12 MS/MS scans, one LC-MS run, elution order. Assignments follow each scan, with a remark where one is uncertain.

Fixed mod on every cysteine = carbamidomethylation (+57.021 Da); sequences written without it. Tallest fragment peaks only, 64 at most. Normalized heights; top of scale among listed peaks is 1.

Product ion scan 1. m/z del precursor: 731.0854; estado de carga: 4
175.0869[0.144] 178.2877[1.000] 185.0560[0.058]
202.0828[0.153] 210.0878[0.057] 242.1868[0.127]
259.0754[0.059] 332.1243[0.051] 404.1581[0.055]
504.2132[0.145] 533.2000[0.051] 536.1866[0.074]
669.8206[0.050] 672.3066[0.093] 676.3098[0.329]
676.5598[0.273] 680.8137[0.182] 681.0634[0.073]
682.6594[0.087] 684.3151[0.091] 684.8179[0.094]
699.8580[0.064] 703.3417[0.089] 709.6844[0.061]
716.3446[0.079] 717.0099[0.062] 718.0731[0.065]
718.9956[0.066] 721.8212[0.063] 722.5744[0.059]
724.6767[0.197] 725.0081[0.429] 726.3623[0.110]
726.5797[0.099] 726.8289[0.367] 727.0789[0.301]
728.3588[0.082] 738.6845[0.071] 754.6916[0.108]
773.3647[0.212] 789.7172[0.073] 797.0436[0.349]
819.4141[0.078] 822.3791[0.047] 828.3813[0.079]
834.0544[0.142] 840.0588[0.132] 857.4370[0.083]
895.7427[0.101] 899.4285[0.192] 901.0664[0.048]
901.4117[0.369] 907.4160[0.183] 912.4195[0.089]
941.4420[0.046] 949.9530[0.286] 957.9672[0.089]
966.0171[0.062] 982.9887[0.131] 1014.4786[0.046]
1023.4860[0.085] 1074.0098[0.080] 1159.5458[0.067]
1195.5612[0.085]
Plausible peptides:
1) SNW(ox)EAGNTFTCSVLHEGLHNHHTEK (prob. 40%)
2) another sequence or form (prob. 60%)
Peaks accounted for: 185.0560 (b2-17) | 202.0828 (b2) | 404.1581 (b3) | 533.2000 (b4) | 669.8206 (y11^2+) | 680.8137 (y23^4+) | 681.0634 (y23^4+ isotope) | 682.6594 (y17^3+) | 716.3446 (y18^3+) | 726.3623 (y12^2+) | 726.5797 (prec-18^4+) | 726.8289 (prec-17^4+) | 727.0789 (prec-17^4+ isotope) | 773.3647 (y20^3+) | 797.0436 (y21^3+) | 819.4141 (y14^2+) | 840.0588 (y22^3+) | 899.4285 (y15^2+) | 907.4160 (y23^3+) | 941.4420 (y16-17^2+) | 949.9530 (y16^2+) | 1014.4786 (y17-18^2+) | 1023.4860 (y17^2+) | 1074.0098 (y18^2+) | 1159.5458 (y20^2+)

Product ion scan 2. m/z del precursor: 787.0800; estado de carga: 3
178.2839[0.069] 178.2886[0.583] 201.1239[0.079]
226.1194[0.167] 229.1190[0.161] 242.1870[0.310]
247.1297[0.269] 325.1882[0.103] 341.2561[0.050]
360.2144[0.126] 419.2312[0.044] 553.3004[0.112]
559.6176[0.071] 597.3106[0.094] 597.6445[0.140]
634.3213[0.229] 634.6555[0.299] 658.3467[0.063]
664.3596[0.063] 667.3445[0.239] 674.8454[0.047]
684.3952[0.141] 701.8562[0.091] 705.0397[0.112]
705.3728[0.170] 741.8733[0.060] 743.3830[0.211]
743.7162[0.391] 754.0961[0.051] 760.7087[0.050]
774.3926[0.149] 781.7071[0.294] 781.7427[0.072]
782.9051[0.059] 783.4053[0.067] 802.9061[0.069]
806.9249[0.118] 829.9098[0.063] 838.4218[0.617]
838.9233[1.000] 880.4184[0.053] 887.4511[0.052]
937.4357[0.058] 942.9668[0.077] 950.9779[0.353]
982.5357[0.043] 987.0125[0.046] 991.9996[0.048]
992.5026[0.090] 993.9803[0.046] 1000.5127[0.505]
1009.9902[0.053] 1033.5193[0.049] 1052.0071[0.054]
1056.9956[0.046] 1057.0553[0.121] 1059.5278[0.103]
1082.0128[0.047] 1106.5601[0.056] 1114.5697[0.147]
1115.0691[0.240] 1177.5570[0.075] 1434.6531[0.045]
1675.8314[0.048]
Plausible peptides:
1) LKVYAGNE(me)HNHAAQQPQVLDI (prob. 75%)
2) another sequence or form (prob. 25%)
Peaks accounted for: 226.1194 (internal-QP) | 229.1190 (y2-18) | 242.1870 (b2) | 247.1297 (y2) | 325.1882 (internal-PQV) | 341.2561 (b3) | 360.2144 (y3) | 553.3004 (internal-PQVLD) | 658.3467 (y12-18^2+) | 667.3445 (y12^2+) | 674.8454 (b12^2+) | 684.3952 (y6) | 701.8562 (b13-17^2+) | 774.3926 (b14^2+) | 829.9098 (b15-17^2+) | 838.4218 (b15^2+) | 838.9233 (b15^2+ isotope) | 950.9779 (b17^2+) | 991.9996 (b18-17^2+) | 992.5026 (b18-17^2+ isotope) | 1000.5127 (b18^2+) | 1009.9902 (y18^2+) | 1057.0553 (b19^2+) | 1059.5278 (y19^2+) | 1114.5697 (b20^2+) | 1115.0691 (y20-17^2+) | 1675.8314 (b15)

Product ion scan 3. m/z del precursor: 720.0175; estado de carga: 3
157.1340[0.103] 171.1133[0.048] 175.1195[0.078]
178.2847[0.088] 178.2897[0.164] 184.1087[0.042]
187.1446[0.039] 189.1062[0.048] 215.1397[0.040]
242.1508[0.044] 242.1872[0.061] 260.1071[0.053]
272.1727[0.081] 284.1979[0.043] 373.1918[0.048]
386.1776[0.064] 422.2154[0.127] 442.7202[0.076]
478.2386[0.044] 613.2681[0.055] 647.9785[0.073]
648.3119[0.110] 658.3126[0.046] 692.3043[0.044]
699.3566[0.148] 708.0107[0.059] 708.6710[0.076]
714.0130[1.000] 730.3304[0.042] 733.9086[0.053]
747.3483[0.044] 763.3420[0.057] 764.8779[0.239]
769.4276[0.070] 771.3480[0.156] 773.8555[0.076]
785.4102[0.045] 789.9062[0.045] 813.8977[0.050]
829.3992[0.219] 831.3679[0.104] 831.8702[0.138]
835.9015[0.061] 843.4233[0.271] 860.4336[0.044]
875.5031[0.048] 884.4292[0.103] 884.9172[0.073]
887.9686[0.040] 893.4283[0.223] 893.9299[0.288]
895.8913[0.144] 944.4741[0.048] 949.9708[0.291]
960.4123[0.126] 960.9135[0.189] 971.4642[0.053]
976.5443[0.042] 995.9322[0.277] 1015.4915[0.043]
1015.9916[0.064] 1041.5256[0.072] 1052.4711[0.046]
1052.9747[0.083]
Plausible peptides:
1) QMLQEMGRE(me)PTPEELAER (prob. 50%)
2) QMLQEMGR(me)EPTPEELAER (prob. 40%)
The site of the modification is ambiguous.
Peaks accounted for for the first candidate: 175.1195 (y1) | 242.1508 (internal-LQ) | 260.1071 (b2) | 373.1918 (b3) | 422.2154 (y7^2+) | 613.2681 (b5-17) | 658.3126 (b11^2+) | 699.3566 (y12^2+) | 714.0130 (prec-18^3+) | 764.8779 (y13^2+) | 829.3992 (y14^2+) | 843.4233 (y7) | 884.4292 (y15-18^2+) | 884.9172 (y15-17^2+) | 893.4283 (y15^2+) | 893.9299 (y15^2+ isotope) | 944.4741 (y8) | 949.9708 (y16^2+) | 1015.4915 (y17^2+) | 1015.9916 (y17^2+ isotope) | 1041.5256 (y9)

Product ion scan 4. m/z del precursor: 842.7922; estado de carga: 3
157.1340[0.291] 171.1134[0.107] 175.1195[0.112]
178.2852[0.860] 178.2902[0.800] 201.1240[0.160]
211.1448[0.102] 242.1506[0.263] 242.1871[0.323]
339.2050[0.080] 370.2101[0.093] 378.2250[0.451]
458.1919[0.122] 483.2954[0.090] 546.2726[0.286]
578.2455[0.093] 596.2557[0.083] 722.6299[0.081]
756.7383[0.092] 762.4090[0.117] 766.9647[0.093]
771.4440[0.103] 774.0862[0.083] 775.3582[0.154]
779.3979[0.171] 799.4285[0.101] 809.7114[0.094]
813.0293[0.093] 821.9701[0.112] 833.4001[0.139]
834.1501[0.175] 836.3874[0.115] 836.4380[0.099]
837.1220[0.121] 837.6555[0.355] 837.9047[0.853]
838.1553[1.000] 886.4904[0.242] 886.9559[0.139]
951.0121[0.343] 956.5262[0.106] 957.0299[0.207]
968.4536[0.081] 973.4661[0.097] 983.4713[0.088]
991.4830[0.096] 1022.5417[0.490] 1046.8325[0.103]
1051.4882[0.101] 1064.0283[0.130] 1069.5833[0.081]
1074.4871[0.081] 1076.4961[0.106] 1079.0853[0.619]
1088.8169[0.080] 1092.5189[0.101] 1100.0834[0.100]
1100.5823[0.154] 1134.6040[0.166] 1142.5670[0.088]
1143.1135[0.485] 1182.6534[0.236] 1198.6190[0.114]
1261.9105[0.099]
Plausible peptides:
1) LQQIE(me)EETGLTIEQVKDINRR (prob. 40%)
2) another sequence or form (prob. 60%)
Peaks accounted for: 175.1195 (y1) | 242.1506 (b2) | 370.2101 (b3) | 483.2954 (b4) | 762.4090 (y19^3+) | 771.4440 (y13^2+) | 821.9701 (y14^2+) | 837.1220 (prec-17^3+) | 886.4904 (y15^2+) | 951.0121 (y16^2+) | 968.4536 (b8-17) | 1022.5417 (y17^2+) | 1079.0853 (y18^2+) | 1134.6040 (y19-17^2+) | 1143.1135 (y19^2+) | 1198.6190 (y20-17^2+)

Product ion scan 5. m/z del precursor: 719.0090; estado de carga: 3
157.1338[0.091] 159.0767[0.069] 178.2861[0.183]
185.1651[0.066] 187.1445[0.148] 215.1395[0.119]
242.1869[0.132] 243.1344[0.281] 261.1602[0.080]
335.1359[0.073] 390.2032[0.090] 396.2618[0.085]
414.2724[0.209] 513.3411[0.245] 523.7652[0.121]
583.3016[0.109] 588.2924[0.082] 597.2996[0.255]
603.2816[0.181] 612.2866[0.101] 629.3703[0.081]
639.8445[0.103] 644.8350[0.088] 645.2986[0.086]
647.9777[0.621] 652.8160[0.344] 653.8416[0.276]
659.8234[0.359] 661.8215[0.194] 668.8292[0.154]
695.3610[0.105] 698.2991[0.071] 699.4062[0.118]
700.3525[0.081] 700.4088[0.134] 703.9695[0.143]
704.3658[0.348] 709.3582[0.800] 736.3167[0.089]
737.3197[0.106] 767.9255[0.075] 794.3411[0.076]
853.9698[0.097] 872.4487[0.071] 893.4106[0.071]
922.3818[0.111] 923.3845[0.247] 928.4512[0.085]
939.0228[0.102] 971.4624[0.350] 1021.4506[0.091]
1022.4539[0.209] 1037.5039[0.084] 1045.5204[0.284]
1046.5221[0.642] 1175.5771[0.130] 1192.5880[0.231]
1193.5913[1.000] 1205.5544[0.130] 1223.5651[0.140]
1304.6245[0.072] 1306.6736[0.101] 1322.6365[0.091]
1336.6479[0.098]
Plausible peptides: unassigned

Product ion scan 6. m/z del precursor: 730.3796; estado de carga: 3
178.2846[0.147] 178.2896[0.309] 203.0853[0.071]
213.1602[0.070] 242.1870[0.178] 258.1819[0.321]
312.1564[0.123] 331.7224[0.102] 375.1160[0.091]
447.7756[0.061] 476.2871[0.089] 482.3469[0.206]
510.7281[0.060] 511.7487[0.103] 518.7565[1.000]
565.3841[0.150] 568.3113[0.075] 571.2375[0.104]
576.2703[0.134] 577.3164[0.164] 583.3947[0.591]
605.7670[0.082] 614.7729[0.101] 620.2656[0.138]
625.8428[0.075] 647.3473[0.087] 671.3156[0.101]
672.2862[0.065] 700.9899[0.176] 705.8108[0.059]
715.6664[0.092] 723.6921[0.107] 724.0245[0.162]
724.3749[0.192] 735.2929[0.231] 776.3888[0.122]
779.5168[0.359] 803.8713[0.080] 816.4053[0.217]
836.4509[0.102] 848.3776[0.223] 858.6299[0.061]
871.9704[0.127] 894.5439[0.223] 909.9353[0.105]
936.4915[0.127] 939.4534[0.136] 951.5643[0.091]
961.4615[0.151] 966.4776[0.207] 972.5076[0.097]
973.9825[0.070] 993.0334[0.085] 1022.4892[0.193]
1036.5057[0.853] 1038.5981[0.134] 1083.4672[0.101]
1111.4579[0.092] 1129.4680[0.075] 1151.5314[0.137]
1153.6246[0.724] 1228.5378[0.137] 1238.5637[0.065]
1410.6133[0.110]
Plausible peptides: unknown

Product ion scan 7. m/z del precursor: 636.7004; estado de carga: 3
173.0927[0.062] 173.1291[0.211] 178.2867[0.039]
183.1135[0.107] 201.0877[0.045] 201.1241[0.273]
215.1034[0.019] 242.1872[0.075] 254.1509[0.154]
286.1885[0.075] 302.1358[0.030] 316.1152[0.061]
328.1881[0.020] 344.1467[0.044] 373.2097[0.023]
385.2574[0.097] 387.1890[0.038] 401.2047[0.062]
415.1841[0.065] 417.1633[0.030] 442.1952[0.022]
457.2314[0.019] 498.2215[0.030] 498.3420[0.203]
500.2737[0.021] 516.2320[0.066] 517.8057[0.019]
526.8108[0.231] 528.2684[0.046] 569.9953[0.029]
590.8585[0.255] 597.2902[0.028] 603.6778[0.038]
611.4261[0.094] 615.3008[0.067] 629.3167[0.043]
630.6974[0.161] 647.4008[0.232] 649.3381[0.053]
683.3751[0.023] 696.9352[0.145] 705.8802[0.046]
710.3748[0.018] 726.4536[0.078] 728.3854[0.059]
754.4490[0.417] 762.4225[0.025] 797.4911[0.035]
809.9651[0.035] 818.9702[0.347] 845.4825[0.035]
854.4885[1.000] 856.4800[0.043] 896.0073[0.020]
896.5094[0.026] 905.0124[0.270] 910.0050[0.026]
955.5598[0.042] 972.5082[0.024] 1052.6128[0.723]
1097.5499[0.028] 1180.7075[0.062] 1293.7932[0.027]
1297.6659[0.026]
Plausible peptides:
1) VTAEDVLKPGTADILVPR(me) (prob. 90%)
Peaks accounted for: 173.0927 (internal-TA) | 173.1291 (a2) | 183.1135 (b2-18) | 201.0877 (internal-AE) | 201.1241 (b2) | 215.1034 (internal-DV) | 242.1872 (internal-LK) | 254.1509 (b3-18) | 286.1885 (y2) | 302.1358 (internal-TAE) | 316.1152 (internal-AED) | 328.1881 (internal-DVL) | 344.1467 (internal-EDV) | 373.2097 (a4) | 385.2574 (y3) | 401.2047 (b4) | 415.1841 (internal-AEDV) | 417.1633 (internal-TAED) | 442.1952 (internal-PGTAD) | 457.2314 (internal-EDVL) | 498.2215 (b5-18) | 498.3420 (y4) | 516.2320 (b5) | 517.8057 (y10-18^2+) | 526.8108 (y10^2+) | 569.9953 (y16^3+) | 590.8585 (y11^2+) | 597.2902 (b6-18) | 603.6778 (y17^3+) | 611.4261 (y5) | 615.3008 (b6) | 630.6974 (prec-18^3+) | 647.4008 (y12^2+) | 649.3381 (b13^2+) | 696.9352 (y13^2+) | 705.8802 (b14^2+) | 710.3748 (b7-18) | 726.4536 (y6) | 728.3854 (b7) | 754.4490 (y14^2+) | 762.4225 (b15^2+) | 797.4911 (y7) | 809.9651 (y15-18^2+) | 818.9702 (y15^2+) | 845.4825 (y16-18^2+) | 854.4885 (y16^2+) | 856.4800 (b8) | 896.0073 (y17-18^2+) | 896.5094 (y17-18^2+ isotope) | 905.0124 (y17^2+) | 955.5598 (y9) | 1052.6128 (y10) | 1180.7075 (y11) | 1293.7932 (y12) | 1297.6659 (b13)

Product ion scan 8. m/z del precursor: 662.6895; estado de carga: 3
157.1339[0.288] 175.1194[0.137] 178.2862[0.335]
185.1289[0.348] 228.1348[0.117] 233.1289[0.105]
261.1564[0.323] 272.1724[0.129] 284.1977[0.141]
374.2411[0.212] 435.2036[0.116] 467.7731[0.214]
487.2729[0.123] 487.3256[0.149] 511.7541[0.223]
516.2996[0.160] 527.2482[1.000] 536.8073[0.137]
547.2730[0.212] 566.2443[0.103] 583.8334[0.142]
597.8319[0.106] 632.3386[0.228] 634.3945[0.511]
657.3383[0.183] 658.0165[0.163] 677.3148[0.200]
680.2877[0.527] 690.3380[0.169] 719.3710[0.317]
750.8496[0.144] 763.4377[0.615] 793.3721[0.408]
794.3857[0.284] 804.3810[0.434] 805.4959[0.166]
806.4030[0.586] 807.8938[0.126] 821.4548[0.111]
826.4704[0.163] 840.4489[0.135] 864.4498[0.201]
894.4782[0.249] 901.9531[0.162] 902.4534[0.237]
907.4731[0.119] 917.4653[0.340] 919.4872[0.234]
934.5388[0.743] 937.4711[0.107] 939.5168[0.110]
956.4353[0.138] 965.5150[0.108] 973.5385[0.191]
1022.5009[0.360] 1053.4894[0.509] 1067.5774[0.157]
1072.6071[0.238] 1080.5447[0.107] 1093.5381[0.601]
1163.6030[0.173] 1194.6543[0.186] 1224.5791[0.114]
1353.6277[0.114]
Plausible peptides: unidentified

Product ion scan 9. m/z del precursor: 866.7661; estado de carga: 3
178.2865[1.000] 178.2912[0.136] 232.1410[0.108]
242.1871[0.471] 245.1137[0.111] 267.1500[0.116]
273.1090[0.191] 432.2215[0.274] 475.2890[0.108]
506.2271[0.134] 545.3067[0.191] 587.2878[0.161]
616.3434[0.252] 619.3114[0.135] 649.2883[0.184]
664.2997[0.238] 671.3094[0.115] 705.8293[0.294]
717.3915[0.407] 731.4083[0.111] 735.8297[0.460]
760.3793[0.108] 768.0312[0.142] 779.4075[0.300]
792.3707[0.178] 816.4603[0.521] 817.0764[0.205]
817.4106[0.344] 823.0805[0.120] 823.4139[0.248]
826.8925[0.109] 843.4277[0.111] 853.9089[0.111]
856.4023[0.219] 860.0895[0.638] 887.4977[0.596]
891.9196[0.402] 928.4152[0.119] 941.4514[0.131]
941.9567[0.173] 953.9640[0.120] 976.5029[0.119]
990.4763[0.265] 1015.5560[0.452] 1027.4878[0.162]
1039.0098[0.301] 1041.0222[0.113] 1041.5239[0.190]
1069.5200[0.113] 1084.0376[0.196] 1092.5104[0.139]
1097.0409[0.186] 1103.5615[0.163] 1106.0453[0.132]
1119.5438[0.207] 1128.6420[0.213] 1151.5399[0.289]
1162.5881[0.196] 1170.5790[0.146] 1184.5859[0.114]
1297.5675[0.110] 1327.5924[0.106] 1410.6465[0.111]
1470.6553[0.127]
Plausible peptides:
1) ERQEQQEQEAAE(me)LQAVTAIAEGR (prob. 90%)
Peaks accounted for: 232.1410 (y2) | 432.2215 (y4) | 545.3067 (y5) | 616.3434 (y6) | 664.2997 (b11^2+) | 671.3094 (b5) | 717.3915 (y7) | 735.8297 (b12^2+) | 792.3707 (b13^2+) | 816.4603 (y8) | 856.4023 (b14^2+) | 887.4977 (y9) | 891.9196 (b15^2+) | 928.4152 (b7) | 941.4514 (b16^2+) | 941.9567 (b16^2+ isotope) | 1015.5560 (y10) | 1027.4878 (b18^2+) | 1084.0376 (b19^2+) | 1128.6420 (y11) | 1327.5924 (b11) | 1470.6553 (b12)

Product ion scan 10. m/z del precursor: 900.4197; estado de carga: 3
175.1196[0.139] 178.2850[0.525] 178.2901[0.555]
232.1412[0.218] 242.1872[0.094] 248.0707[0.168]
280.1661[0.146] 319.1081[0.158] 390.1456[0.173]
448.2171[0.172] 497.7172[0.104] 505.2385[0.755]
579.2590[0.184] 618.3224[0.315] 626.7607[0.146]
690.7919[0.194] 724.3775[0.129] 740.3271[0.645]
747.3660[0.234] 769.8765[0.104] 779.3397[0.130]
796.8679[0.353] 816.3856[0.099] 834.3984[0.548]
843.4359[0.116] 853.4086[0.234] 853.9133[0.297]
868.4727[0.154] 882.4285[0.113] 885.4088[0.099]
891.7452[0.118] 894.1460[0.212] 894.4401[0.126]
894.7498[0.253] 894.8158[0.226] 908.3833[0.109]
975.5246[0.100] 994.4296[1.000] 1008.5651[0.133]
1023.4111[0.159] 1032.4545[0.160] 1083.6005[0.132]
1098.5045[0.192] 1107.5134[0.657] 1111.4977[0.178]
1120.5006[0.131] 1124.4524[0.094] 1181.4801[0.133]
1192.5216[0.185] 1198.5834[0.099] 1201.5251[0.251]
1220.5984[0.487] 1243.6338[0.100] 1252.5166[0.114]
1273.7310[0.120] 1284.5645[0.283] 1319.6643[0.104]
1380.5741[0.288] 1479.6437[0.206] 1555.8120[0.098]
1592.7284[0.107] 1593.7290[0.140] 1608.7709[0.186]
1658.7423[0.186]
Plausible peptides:
1) AAAW(diox)FAEEDTGAQVLLCSEIGSEGR (prob. 85%)
2) another sequence or form (prob. 15%)
Peaks accounted for: 175.1196 (y1) | 232.1412 (y2) | 248.0707 (internal-CS) | 448.2171 (y4) | 497.7172 (y9^2+) | 505.2385 (y5) | 579.2590 (b5) | 618.3224 (y6) | 747.3660 (y7) | 779.3397 (b7) | 816.3856 (y8-18) | 834.3984 (y8) | 894.7498 (prec-17^3+) | 908.3833 (b8) | 994.4296 (y9) | 1023.4111 (b9) | 1107.5134 (y10) | 1124.4524 (b10) | 1181.4801 (b11) | 1220.5984 (y11) | 1252.5166 (b12) | 1319.6643 (y12) | 1380.5741 (b13) | 1479.6437 (b14) | 1592.7284 (b15) | 1593.7290 (b15 isotope)

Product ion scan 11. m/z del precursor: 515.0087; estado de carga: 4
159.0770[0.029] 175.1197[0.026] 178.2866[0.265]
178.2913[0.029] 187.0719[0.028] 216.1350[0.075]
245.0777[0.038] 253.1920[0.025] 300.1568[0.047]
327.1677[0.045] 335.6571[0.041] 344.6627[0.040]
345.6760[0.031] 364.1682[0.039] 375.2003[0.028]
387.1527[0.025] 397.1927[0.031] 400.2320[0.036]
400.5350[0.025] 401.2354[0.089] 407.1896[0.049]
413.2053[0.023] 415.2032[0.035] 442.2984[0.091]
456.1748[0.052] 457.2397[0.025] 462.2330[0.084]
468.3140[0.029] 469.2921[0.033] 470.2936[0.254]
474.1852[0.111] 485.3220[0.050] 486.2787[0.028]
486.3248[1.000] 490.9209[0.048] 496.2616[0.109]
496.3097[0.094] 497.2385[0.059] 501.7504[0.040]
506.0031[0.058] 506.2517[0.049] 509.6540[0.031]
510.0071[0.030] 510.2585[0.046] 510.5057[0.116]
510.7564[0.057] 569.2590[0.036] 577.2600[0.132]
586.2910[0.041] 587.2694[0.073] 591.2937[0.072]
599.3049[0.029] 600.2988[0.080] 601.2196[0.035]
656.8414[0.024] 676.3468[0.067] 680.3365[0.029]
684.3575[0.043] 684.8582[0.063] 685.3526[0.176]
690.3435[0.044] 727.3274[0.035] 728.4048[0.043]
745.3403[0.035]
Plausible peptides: no peptide assigned

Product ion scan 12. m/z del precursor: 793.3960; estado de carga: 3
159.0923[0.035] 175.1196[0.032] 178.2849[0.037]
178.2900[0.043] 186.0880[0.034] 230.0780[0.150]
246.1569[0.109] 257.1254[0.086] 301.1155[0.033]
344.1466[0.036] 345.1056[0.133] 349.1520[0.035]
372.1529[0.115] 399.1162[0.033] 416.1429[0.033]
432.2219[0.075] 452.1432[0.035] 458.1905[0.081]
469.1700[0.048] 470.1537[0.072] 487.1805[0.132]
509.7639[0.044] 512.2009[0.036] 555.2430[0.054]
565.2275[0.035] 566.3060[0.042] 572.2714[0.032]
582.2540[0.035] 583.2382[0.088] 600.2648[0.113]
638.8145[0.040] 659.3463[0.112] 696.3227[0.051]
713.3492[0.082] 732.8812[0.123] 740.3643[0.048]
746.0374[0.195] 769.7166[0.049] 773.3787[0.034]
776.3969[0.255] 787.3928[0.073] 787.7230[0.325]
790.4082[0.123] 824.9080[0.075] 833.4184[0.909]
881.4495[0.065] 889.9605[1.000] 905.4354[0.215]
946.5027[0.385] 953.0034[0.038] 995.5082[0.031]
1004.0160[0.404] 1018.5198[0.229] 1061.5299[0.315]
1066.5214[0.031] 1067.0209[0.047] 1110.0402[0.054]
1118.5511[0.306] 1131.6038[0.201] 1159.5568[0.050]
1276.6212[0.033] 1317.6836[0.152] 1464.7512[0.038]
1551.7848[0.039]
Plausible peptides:
1) AANDDLLNSFWLLDSE(me)KGEAR (prob. 75%)
2) AANDDLLNSFWLLDSEK(me)GEAR (prob. 10%)
3) another sequence or form (prob. 15%)
The site of the modification is ambiguous.
Peaks accounted for for the first candidate: 159.0923 (imm. W) | 175.1196 (y1) | 186.0880 (internal-AN) | 230.0780 (internal-ND) | 246.1569 (y2) | 257.1254 (b3) | 301.1155 (internal-AND) | 344.1466 (internal-DDL) | 345.1056 (internal-NDD) | 349.1520 (internal-NSF) | 372.1529 (b4) | 416.1429 (internal-ANDD) | 432.2219 (y4) | 458.1905 (internal-NDDL) | 469.1700 (b5-18) | 470.1537 (b5-17) | 487.1805 (b5) | 509.7639 (y9^2+) | 566.3060 (y10^2+) | 572.2714 (a6) | 582.2540 (b6-18) | 583.2382 (b6-17) | 600.2648 (b6) | 659.3463 (y11^2+) | 696.3227 (b7-17) | 713.3492 (b7) | 732.8812 (y12^2+) | 746.0374 (y19^3+) | 769.7166 (y20^3+) | 773.3787 (y7-17) | 776.3969 (y13^2+) | 787.3928 (prec-18^3+) | 787.7230 (prec-17^3+) | 790.4082 (y7) | 824.9080 (y14-17^2+) | 833.4184 (y14^2+) | 881.4495 (y15-17^2+) | 889.9605 (y15^2+) | 905.4354 (y8) | 946.5027 (y16^2+) | 995.5082 (y17-17^2+) | 1004.0160 (y17^2+) | 1018.5198 (y9) | 1061.5299 (y18^2+) | 1067.0209 (b19^2+) | 1110.0402 (y19-17^2+) | 1118.5511 (y19^2+) | 1131.6038 (y10) | 1317.6836 (y11) | 1464.7512 (y12) | 1551.7848 (y13)

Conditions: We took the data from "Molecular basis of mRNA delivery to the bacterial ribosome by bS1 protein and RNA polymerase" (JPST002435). In terms of species, the sample is from Escherichia coli. The study examines how the 30S ribosomal subunit is recruited to mRNAs by ribosomal protein bS1 and RNA polymerase, combining cryo-EM, single-molecule fluorescence and whole-cell cross-linking mass spectrometry. These runs are peptide size-exclusion fractions of one cross-linked E. coli sample enriched by RNA polymerase (RpoB) pull-down, each injected once or twice. Sample details: fraction: peptide SEC fraction 8. Protease for the digest: trypsin. Note that the data were acquired on Orbitrap Fusion Lumos with HCD fragmentation.